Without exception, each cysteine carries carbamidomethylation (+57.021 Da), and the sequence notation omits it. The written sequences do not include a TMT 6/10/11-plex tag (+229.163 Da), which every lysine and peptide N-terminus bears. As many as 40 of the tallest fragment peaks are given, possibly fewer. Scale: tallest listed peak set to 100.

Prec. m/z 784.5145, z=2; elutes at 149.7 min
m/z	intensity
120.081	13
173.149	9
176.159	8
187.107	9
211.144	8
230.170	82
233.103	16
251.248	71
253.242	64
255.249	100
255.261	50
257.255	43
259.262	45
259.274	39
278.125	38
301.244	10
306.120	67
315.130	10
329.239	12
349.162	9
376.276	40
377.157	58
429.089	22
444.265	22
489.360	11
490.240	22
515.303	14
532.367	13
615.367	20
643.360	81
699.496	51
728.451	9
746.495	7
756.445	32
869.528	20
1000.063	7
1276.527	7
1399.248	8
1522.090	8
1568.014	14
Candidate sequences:
* VDAQILPLIK (0.99)
Theoretical neutral mass: 1567.0115 Da; Intensity explained: 37%; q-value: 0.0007; Protein's organism: Cyprinodon variegatus; Measured neutral mass: 1567.014 Da; Termini: one end was not made by the enzyme; Residues the ladder does not order: P7-L8
Ion assignments: whole tag (230.17), a1 (301.24), int DAQ (315.13), b1 (329.24), y1 (376.28), b2 (444.27), y2 (489.36), b3 (515.30), a4 (615.37), b4 (643.36), y4 (699.50), a5 (728.45), b5 (756.45), b6 (869.53), precursor (1568.01)

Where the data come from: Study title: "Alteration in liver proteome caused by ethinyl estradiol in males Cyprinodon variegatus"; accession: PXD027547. Taxonomy: Cyprinodon variegatus. Sample conditions: run type: fraction series; material: liver; sex: male; TMT mix: 5 ethinyl estradiol 100 ng/L pools and 5 solvent control (DMSO) pools; time: 7 days exposure. The protease here was trypsin. Tandem mass spectra were obtained on LTQ Orbitrap Elite.